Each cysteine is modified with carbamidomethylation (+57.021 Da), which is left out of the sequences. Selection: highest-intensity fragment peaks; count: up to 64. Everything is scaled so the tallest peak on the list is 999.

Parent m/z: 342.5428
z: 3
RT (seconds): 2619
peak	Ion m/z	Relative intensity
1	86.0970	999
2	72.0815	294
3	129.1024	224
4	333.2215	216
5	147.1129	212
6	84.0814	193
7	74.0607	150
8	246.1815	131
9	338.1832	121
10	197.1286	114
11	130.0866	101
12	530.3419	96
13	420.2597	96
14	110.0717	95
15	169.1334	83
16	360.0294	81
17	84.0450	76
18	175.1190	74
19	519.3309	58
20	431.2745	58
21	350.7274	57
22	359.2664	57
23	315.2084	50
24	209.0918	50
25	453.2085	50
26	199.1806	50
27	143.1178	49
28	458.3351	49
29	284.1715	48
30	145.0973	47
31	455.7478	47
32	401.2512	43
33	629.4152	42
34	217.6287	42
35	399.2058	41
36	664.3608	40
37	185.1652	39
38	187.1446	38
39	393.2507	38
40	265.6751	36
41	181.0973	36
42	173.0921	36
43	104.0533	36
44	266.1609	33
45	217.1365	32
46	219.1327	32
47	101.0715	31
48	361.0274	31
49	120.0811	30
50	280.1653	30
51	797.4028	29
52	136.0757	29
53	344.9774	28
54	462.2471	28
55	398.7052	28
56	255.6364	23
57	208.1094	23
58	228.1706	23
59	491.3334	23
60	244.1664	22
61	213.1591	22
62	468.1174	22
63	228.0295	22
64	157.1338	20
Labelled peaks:
m/z 72.0815: V immonium
m/z 74.0607: T immonium
m/z 84.0450: a1
m/z 84.0814: K-NH3 immonium
m/z 86.0970: L/I immonium
m/z 101.0715: Q immonium
m/z 175.1190: y1
m/z 197.1286: a2
m/z 265.6751: y4 2+
m/z 315.2084: y5 2+
m/z 350.7274: y6 2+
m/z 401.2512: y7 2+
m/z 431.2745: y3
m/z 530.3419: y4
m/z 629.4152: y5
Proposed peptide: [-18.0106]-ELTAVVQKR, 0.70

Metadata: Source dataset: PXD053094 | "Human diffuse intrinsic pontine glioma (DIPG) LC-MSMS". Sample organism: Homo sapiens. The sample: material: anti-Flag immunoprecipitate from whole-cell lysate; extract: Flag affinity pull-down, SDS-PAGE gel bands. Protease used: trypsin. Data were collected with HCD fragmentation on Q Exactive HF.